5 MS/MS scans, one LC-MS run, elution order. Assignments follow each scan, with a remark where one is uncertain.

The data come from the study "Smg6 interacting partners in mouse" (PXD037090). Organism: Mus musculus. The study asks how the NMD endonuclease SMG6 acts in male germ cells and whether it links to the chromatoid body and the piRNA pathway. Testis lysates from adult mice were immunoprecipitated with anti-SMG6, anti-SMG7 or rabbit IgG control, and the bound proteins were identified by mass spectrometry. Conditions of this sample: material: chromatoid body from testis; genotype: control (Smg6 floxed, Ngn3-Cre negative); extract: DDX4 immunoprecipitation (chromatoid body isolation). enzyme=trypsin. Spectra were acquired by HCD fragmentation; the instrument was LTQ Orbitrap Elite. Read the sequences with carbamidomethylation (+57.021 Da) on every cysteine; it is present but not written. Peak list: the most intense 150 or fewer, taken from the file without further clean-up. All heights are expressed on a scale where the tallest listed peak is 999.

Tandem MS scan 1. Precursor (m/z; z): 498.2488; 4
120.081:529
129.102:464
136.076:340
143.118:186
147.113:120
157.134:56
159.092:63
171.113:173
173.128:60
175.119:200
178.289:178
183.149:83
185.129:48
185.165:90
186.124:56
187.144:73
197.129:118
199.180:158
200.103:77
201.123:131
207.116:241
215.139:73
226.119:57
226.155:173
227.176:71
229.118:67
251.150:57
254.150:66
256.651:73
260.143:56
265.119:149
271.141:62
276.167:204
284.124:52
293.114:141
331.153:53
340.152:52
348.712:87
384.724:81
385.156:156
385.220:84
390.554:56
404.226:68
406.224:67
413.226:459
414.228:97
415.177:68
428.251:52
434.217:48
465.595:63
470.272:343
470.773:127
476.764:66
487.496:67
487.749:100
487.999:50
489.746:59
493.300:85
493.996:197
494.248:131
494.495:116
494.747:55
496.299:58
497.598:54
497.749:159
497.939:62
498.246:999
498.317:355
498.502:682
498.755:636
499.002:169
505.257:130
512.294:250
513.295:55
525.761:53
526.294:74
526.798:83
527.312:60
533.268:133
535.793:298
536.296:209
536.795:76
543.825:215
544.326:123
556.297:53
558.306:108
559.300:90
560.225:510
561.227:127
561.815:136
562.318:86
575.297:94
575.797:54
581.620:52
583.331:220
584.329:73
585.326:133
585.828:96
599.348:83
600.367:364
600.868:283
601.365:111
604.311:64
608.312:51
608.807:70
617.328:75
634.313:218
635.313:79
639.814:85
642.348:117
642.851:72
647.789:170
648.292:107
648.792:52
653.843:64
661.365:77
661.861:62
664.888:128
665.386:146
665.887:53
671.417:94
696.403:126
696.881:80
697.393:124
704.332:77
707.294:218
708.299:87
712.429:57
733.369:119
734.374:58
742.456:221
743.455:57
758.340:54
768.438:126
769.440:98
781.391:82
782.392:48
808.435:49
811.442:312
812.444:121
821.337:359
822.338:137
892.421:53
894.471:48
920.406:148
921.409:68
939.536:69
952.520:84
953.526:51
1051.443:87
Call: [Carbamyl]-MRNDFNVMKDLAVHTR (prob. 70%)
Neutral mass: 1988.966 Da
What each peak is: 175.119 is y1; 276.167 is y2; 413.226 is y3; 207.116 is y3++; 512.294 is y4; 256.651 is y4++; 583.331 is y5; 348.712 is y6++; 811.442 is y7; 406.224 is y7++; 939.536 is y8; 470.272 is y8++; 535.793 is y9++; 585.326 is y10++; 390.554 is y10+++; 642.348 is y11++; 331.153 is b2; 560.225 is b4; 707.294 is b5; 821.337 is b6; 920.406 is b7; 1051.443 is b8; 647.789 is b10++; 704.332 is b11++; 493.996 is precursor-NH3++++; 498.246 is precursor++++; 143.118 is internal AV-CO; 157.134 is internal LA-CO; 171.113 is internal AV; 185.129 is internal LA; 201.123 is internal DL-CO; 229.118 is internal DL; 260.143 is internal MK; 428.251 is internal KDLA; 120.081 is Imm-F; 414.228 is y3 iso1; 470.773 is y8++ iso1; 494.248 is precursor-NH3++++ iso1; 494.495 is precursor-NH3++++ iso2; 494.747 is precursor-NH3++++ iso3; 513.295 is y4 iso1; 536.296 is y9++ iso1; 536.795 is y9++ iso2; 561.227 is b4 iso1; 584.329 is y5 iso1; 585.828 is y10++ iso1; 642.851 is y11++ iso1; 648.292 is b10++ iso1; 648.792 is b10++ iso2; 708.299 is b5 iso1; 812.444 is y7 iso1; 822.338 is b6 iso1; 921.409 is b7 iso1

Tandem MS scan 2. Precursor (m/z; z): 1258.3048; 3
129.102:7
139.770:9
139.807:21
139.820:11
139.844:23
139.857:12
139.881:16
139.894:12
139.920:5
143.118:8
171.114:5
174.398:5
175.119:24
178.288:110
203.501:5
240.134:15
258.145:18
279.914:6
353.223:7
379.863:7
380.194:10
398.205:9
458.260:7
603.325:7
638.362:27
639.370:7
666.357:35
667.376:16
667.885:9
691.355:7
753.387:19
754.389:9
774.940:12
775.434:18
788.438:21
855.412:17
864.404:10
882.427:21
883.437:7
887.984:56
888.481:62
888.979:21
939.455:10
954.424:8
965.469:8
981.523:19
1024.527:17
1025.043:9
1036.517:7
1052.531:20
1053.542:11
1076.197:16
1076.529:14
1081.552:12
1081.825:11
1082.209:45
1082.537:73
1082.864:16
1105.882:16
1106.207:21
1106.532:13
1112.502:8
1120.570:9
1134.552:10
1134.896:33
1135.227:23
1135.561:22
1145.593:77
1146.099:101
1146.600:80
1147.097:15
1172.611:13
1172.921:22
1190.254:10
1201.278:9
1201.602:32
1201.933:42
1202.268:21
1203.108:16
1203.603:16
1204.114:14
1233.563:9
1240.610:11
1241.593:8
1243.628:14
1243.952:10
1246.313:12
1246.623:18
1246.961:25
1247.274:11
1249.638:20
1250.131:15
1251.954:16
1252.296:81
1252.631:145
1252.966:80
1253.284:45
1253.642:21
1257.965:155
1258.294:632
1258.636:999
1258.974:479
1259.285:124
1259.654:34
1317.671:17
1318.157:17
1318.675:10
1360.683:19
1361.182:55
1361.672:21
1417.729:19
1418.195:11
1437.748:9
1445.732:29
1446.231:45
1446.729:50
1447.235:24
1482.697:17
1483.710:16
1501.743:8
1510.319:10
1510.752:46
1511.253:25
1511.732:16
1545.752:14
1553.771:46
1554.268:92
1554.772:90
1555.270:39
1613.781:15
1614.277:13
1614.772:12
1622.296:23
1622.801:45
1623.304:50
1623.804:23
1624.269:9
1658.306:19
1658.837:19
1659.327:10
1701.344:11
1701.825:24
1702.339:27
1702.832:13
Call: GLSLSAHSEGLSEVDKNSGEPENTYILRPIFQQR selected as M+1 (prob. 99%)
Modifications: none | Chemical formula: C163H259N47O56 | Species: Mus musculus | Neutral mass: 3771.893 Da (M+1 peak) | Order not fixed by the main ion series: G1-L2, S12-V14, S18-E20, P21-E22, N23-R28, P29-Q33
What each peak is: 175.119 is y1; 788.438 is y6; 774.940 is y12++; 887.984 is y14++; 1024.527 is y17++; 1081.552 is y18++; 1145.593 is y19++; 1203.108 is y20++; 1360.683 is y23++; 1445.732 is y25++; 1553.771 is y27++; 1622.296 is y28++; 1701.344 is y30++; 171.114 is b2; 258.145 is b3; 458.260 is b5; 666.357 is b7; 753.387 is b8; 882.427 is b9; 939.455 is b10; 1052.531 is b11; 1482.697 is b15; 1112.502 is b22++; 1243.628 is y21-H2O++; 1501.743 is y26-NH3++; 1613.781 is y28-NH3++; 240.134 is b3-H2O; 353.223 is b4-H2O; 864.404 is b9-H2O; 143.118 is a2; 638.362 is a7; 1251.954 is precursor-H2O+++; 1252.296 is precursor-NH3+++; 1257.965 is precursor+++; 639.370 is a7 iso1; 754.389 is b8 iso1; 775.434 is y12++ iso1; 883.437 is b9 iso1; 888.481 is y14++ iso1; 888.979 is y14++ iso2; 1053.542 is b11 iso1; 1146.099 is y19++ iso1; 1146.600 is y19++ iso2; 1147.097 is y19++ iso3; 1203.603 is y20++ iso1; 1204.114 is y20++ iso2; 1252.631 is precursor-NH3+++ iso1; 1252.966 is precursor-NH3+++ iso2; 1258.294 is precursor+++ iso1; 1258.636 is precursor+++ iso2; 1258.974 is precursor+++ iso3; 1361.182 is y23++ iso1; 1361.672 is y23++ iso2; 1446.231 is y25++ iso1; 1446.729 is y25++ iso2; 1447.235 is y25++ iso3; 1483.710 is b15 iso1; 1554.268 is y27++ iso1; 1554.772 is y27++ iso2; 1555.270 is y27++ iso3; 1614.277 is y28-NH3++ iso1; 1614.772 is y28-NH3++ iso2; 1622.801 is y28++ iso1; 1623.304 is y28++ iso2; 1623.804 is y28++ iso3

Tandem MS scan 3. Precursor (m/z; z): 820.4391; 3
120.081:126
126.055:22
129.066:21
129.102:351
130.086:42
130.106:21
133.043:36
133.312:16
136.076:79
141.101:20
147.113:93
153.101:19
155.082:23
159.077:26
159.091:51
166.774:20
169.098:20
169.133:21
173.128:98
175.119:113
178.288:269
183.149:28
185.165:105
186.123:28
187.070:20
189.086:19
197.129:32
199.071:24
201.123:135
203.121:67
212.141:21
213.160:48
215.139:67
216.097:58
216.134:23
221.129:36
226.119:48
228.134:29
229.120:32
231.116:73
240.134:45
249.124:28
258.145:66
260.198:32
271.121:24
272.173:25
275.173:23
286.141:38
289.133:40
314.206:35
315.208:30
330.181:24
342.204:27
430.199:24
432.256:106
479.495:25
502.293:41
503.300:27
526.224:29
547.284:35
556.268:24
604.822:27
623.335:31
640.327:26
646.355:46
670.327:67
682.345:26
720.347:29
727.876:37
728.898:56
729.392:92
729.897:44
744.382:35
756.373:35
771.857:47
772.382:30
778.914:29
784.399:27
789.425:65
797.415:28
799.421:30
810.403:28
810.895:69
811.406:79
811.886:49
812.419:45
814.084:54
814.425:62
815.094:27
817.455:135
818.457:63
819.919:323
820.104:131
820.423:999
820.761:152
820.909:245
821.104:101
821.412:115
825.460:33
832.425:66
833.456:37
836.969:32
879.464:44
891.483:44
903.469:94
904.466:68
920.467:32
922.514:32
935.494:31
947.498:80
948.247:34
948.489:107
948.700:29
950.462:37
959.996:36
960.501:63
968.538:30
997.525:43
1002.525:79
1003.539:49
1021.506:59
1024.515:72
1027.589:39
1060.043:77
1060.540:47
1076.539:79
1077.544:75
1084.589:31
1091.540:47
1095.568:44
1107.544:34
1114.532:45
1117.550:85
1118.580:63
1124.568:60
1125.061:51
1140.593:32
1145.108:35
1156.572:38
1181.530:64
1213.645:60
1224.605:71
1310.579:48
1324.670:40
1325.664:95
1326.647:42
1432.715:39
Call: LRAFLSEPIGEKDVAWVDGISR selected as M+1 (prob. 99%)
Modifications: none | Chemical formula: C111H176N30O33 | Species: Mus musculus | Neutral mass: 2458.295 Da (M+1 peak) | Order not fixed by the main ion series: L1-E7, P8-I9, G10-E11, G19-S21
What each peak is: 175.119 is y1; 432.256 is y4; 547.284 is y5; 646.355 is y6; 832.425 is y7; 903.469 is y8; 1002.525 is y9; 1117.550 is y10; 623.335 is y11++; 817.455 is b7; 1027.589 is b9; 1213.645 is b11; 728.898 is b13++; 920.467 is y17-H2O++; 947.498 is b17-H2O++; 820.104 is precursor+++; 240.134 is internal GIS-H2O; 258.145 is internal GIS; 286.141 is internal DVA; 640.327 is internal PIGEKD; 120.081 is Imm-F; 159.091 is Imm-W; 818.457 is b7 iso1; 904.466 is y8 iso1

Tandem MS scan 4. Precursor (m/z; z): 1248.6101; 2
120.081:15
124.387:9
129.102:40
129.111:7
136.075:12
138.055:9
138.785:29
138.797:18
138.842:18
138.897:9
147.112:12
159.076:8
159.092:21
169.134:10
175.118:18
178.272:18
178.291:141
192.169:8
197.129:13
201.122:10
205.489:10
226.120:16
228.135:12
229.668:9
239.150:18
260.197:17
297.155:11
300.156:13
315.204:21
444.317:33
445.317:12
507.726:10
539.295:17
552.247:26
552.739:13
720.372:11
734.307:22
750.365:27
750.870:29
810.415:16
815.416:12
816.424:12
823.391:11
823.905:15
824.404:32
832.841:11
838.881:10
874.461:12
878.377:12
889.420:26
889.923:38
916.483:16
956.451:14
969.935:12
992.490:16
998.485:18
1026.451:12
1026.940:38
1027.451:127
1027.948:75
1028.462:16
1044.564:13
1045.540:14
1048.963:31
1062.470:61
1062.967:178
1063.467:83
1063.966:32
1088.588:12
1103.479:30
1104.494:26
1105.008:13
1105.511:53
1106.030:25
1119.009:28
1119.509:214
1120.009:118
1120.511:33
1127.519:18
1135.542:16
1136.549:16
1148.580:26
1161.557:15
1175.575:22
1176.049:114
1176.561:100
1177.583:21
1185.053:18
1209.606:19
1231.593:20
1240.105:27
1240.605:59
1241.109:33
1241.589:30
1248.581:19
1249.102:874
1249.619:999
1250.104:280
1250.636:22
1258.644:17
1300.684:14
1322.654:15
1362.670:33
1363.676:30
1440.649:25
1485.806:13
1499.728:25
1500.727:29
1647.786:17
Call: VRGPEYLTQ[Deamidated]MWHFMCDALIK (prob. 75%)
Neutral mass: 2495.206 Da
What each peak is: 147.112 is y1; 260.197 is y2; 444.317 is y4; 539.295 is b5; 916.483 is b8; 1045.540 is b9; 1362.670 is b11; 1499.728 is b12; 750.365 is b12++; 823.905 is b13++; 889.420 is b14++; 1026.940 is b16++; 1062.470 is b17++; 1119.009 is b18++; 1175.575 is b19++; 129.102 is y1-H2O; 239.150 is b2-NH3; 1240.105 is precursor-NH3++; 120.081 is Imm-F; 136.075 is Imm-Y; 159.092 is Imm-W; 445.317 is y4 iso1; 750.870 is b12++ iso1; 889.923 is b14++ iso1; 1240.605 is precursor-NH3++ iso1; 1241.109 is precursor-NH3++ iso2; 1363.676 is b11 iso1; 1500.727 is b12 iso1

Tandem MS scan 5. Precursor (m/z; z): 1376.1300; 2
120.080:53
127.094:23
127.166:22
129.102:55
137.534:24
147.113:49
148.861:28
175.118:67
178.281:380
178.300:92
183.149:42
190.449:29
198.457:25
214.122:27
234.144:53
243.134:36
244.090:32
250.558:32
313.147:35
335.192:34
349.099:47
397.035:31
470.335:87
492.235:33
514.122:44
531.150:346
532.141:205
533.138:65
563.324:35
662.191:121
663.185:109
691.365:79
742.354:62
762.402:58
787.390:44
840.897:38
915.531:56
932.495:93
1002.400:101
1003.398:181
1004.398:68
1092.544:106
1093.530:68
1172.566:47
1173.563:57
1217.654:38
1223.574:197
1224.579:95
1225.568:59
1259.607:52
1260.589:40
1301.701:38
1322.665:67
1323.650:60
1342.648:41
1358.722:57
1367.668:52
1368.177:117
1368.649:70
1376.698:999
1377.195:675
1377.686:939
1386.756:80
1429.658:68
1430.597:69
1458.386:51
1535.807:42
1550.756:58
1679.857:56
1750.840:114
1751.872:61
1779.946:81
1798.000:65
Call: CSEN[Ammonia-loss]GMINIAENLVMCGLAENLTSK (prob. 70%)
Neutral mass: 2750.245 Da
What each peak is: 147.113 is y1; 234.144 is y2; 335.192 is y3; 691.365 is y6; 762.402 is y7; 932.495 is y9; 1092.544 is y10; 1223.574 is y11; 1322.665 is y12; 531.150 is b5; 662.191 is b6; 1002.400 is b9; 129.102 is y1-H2O; 514.122 is b5-NH3; 349.099 is internal MCG; 1224.579 is y11 iso1